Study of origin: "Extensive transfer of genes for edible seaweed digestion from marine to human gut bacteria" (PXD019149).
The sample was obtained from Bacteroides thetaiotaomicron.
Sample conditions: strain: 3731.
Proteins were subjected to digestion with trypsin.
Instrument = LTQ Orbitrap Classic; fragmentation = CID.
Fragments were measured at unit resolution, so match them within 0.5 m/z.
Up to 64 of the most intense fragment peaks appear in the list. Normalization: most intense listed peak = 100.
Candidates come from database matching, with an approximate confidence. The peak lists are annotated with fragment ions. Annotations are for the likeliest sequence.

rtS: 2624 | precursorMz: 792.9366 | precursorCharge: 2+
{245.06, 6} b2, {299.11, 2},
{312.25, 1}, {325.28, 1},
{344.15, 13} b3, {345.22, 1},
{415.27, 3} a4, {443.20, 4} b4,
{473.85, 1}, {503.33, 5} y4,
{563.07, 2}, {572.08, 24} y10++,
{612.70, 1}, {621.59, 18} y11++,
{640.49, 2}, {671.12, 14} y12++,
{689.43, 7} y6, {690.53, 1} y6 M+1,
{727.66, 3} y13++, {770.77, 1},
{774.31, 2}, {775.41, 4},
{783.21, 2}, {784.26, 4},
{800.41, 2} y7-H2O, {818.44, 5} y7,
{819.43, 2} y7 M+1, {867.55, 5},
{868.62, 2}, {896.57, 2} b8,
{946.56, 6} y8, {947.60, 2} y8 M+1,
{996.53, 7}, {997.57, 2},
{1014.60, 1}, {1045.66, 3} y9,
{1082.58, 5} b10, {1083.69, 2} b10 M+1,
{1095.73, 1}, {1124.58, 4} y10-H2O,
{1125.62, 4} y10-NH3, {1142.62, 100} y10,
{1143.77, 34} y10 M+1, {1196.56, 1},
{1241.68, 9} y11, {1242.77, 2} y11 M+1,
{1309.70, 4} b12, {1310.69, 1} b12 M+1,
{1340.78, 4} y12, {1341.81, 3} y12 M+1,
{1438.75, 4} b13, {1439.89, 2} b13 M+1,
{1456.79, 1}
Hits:
  MIVVPVKEGENIEK: 99%
Elemental formula: C70H121N17O22S
Calculated monoisotopic mass: 1583.8593 Da
Backbone bonds with an ion: 11 of 13
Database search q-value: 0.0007
From protein: Small ribosomal subunit protein bS21 (rpsU, A0A0P0FA97)
Residues: 1-14
Protein's organism: Bacteroides thetaiotaomicron
Neutral mass: 1583.859 Da
Order taken from the database: G9-E10, N11-I12